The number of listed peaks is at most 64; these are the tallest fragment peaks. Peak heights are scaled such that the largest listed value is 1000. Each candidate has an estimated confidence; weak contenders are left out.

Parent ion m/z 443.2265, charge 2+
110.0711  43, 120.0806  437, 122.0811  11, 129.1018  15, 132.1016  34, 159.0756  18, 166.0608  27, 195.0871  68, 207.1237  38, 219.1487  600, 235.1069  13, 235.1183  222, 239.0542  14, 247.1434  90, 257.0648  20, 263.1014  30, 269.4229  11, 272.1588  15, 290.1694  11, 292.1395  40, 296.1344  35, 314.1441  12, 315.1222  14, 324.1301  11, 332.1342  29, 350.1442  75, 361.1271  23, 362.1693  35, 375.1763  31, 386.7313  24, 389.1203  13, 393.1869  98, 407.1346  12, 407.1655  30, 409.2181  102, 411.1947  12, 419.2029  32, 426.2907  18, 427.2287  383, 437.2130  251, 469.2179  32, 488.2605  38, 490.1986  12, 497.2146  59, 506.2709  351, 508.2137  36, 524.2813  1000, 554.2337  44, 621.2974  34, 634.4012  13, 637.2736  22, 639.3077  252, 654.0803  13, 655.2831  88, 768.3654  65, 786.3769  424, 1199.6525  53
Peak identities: y1 at 132.10, y3 at 290.17, y4 at 427.23, y5 at 524.28, y6 at 639.31, y7 at 786.38, b2 at 247.14, b3 at 362.17, y3-18 at 272.16, y4-18 at 409.22, y5-18 at 506.27, y6-18 at 621.30, y7-18 at 768.37, a2 at 219.15, int. GT at 159.08, int. HG at 195.09, int. PH-28 at 207.12, int. FD-28 at 235.11, int. PH at 235.12, int. FD at 263.10, int. PHG at 292.14, int. HGT at 296.13, int. DPH at 350.14, int. PHGT at 393.19, int. DPHG at 407.17, int. FDPH at 497.21, imm. H at 110.07, imm. F at 120.08
Matches:
1) VFDPHGTL	0.99
PTMs: none | Monoisotopic mass: 884.4392 Da | Error: -0.9 ppm | Matched intensity: 83% | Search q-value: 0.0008 | Protein: Structural maintenance of chromosomes protein 2 (SMC2, O95347) | Protein's organism: Homo sapiens | Residues whose order the peaks leave open: G6-T7

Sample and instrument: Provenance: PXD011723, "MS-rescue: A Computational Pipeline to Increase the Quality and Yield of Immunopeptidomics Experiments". In terms of species, the sample is from Homo sapiens. Detergent lysis, W6/32 anti-HLA class I immunoprecipitation, acid elution, reversed-phase prefractionation pooled into two fractions (odd/even), nano-UPLC-MS/MS on Orbitrap Fusion Lumos, unspecific cleavage, label-free. Recorded for this sample: strain: Jurkat; material: cells; health: T-cell acute lymphoblastic leukemia; treatment: lysis with sodium deoxycholate; dose: 0.25% (w/v); extract: HLA class I immunoprecipitation (W6/32); fraction: pooled odd fractions. A protease was not used on the sample before the peptides were measured. MS instrument: Orbitrap Fusion Lumos.